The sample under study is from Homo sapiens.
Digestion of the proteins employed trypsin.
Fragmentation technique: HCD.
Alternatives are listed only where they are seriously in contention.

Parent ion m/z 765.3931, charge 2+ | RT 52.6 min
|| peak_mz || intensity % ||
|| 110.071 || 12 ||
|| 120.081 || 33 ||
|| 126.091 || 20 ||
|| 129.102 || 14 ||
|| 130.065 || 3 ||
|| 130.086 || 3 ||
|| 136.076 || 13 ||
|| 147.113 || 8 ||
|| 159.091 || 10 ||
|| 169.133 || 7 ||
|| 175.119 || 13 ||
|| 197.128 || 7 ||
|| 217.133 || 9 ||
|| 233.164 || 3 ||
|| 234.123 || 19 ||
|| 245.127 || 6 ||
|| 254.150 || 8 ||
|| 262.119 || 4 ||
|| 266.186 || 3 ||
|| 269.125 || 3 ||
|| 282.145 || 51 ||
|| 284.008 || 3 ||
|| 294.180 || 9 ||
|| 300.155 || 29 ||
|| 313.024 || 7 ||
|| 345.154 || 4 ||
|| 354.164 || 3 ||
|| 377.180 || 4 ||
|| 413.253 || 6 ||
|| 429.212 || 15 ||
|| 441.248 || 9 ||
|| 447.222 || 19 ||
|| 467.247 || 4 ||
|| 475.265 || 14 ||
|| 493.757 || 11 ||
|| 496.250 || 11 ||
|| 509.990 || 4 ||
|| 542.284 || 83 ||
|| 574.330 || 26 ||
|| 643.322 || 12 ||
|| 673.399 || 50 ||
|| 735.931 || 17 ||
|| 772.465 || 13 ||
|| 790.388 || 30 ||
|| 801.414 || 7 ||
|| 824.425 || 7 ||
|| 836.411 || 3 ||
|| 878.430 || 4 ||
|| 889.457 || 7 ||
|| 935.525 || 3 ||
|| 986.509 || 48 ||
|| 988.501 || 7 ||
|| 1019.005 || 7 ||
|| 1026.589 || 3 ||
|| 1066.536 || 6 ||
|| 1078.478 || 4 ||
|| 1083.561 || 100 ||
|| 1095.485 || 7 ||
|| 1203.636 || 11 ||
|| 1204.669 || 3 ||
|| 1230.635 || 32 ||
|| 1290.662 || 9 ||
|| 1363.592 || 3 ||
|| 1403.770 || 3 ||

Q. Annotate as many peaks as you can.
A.
1083.561  y9
542.284  y9²⁺
282.145  b2-H2O
986.509  y8
120.081  imm F
1230.635  y10
790.388  y6
300.155  b2
447.222  b3
429.212  b3-H2O
175.119  y1
643.322  y5
493.757  y8²⁺
496.250  y4
441.248  FPPV internal
294.180  PPV internal
217.133  FP-CO internal
169.133  PV-CO internal
889.457  y7
197.128  PV internal
245.127  FP internal
1066.536  y9-NH3

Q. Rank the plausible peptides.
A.
  [+42.0106]-EKFPPVFFSSFR (99%)

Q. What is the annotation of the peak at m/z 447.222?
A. It is b3 at m/z 447.222: the first 3 residues (EKF), charge 1+.